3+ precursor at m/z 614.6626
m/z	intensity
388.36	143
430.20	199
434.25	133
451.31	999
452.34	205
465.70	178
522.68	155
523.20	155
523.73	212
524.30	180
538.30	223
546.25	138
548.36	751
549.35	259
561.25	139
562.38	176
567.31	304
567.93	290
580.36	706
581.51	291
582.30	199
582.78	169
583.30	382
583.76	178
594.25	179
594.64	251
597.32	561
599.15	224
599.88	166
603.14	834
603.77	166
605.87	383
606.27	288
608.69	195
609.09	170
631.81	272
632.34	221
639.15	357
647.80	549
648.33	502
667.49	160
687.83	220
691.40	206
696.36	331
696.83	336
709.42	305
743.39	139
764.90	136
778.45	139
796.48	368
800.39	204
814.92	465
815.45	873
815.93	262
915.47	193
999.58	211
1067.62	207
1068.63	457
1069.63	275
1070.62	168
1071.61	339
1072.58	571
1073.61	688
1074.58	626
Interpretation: DK[TMTpro]PASENSEEK[TMTpro]
Match confidence: almost certain
Modifications: a TMTpro tag on K2 and a TMTpro tag on K11; Formula: C65[13C]14H130N16[15N]4O29; Precursor error: -0.2 ppm; Share of listed intensity explained: 31%; Cleavages seen: 5 of 10; Protein match: AT-rich interactive domain-containing protein 1A (ARID1A, O14497); Taxon: Homo sapiens; Observed mass: 1840.966 Da; Stretches of unproven order: D1-K2, P3-N7
Assignments:
388.36	143	?
430.20	199	?
434.25	133	?
451.31	999	y1
452.34	205	y1 13C
465.70	178	?
522.68	155	?
523.20	155	?
523.73	212	b7²⁺
524.30	180	?
538.30	223	?
546.25	138	?
548.36	751	b2
549.35	259	b2 13C
561.25	139	?
562.38	176	y2-H2O
567.31	304	b8²⁺
567.93	290	?
580.36	706	y2
581.51	291	y2 13C
582.30	199	?
582.78	169	?
583.30	382	?
583.76	178	?
594.25	179	?
594.64	251	?
597.32	561	?
599.15	224	?
599.88	166	?
603.14	834	?
603.77	166	?
605.87	383	?
606.27	288	?
608.69	195	p-H2O³⁺
609.09	170	?
631.81	272	b9²⁺
632.34	221	?
639.15	357	?
647.80	549	y9²⁺
648.33	502	?
667.49	160	?
687.83	220	?
691.40	206	y3-H2O
696.36	331	?
696.83	336	b10²⁺
709.42	305	y3
743.39	139	?
764.90	136	?
778.45	139	y4-H2O
796.48	368	y4
800.39	204	?
814.92	465	?
815.45	873	?
815.93	262	?
915.47	193	?
999.58	211	?
1067.62	207	?
1068.63	457	?
1069.63	275	?
1070.62	168	?
1071.61	339	?
1072.58	571	?
1073.61	688	?
1074.58	626	?

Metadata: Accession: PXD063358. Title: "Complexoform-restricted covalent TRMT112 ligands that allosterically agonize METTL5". Sample organism: Homo sapiens. Chemical proteomic (activity-based protein profiling) study of bicyclopyrrolidine acrylamide stereoprobes to find proteins they engage stereoselectively in human cancer cells, leading to a TRMT112 ligand that acts only in the METTL5 complex. These runs are fractions of one TMT multiplex from protein-directed ABPP in Ramos cells pretreated with non-alkyne competitors or DMSO and then with stereomatched alkyne probes. Sample details: strain: Ramos; material: cells; extract: streptavidin enrichment of probe-labelled proteins (protein-directed ABPP); method: TMT multiplex, MS3, Orbitrap; multiplexed conditions: DMSO or competitors FWG-1A, FWG-1B, FWG-2A, FWG-2B (50 µM, 3 h) followed by alkyne probes FWG-3A, FWG-3B, FWG-4A, FWG-4B (10 µM, 1 h); fraction: 03. For digestion, trypsin was used. Fragmentation by CID. Fragment tolerance: 0.5 m/z.